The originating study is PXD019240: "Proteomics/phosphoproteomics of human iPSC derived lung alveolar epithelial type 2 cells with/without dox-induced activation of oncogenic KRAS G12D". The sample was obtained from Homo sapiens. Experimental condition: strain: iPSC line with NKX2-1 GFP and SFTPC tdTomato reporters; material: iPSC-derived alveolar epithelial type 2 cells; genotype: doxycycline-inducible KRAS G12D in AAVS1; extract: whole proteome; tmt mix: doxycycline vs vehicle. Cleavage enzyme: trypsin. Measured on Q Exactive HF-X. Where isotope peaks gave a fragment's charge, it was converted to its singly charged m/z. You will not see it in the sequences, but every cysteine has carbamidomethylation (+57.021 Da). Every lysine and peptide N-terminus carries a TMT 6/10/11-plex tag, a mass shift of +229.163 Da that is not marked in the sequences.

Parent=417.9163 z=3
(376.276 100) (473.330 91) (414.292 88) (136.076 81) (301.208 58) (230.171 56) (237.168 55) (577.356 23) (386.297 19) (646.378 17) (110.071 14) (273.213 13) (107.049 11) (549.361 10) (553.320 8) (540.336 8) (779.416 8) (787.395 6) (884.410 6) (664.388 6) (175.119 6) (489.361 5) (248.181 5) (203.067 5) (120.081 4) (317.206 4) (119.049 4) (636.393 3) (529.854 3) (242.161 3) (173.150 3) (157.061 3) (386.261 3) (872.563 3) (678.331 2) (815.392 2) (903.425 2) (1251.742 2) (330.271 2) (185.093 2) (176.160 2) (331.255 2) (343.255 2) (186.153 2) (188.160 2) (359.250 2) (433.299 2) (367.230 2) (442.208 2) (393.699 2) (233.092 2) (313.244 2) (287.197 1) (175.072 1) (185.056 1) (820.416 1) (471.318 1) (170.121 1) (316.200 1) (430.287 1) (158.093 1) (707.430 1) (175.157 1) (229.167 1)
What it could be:
- ALYSDPK: 0.98
Modified residues: only the fixed ones
Formula: C52[13C]8H96N10[15N]2O16
Monoisotopic mass: 1250.7276 Da
Error: -0.4 ppm
Bond coverage: 6 of 6
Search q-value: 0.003
Protein match: Retinoid-inducible serine carboxypeptidase (SCPEP1, Q9HB40)
Labelled peaks: 376.276 = y1, 473.330 = y2, 237.168 = y2++, 301.208 = b1, 414.292 = b2, 577.356 = b3, 664.388 = b4, 779.416 = b5, 359.250 = y1-NH3, 646.378 = b4-H2O, 273.213 = a1, 386.297 = a2, 549.361 = a3, 636.393 = a4, 1251.742 = precursor, 175.072 = internal SD-CO, 185.056 = internal SD-H2O, 203.067 = internal SD, 136.076 = Y immonium, 230.171 = whole tag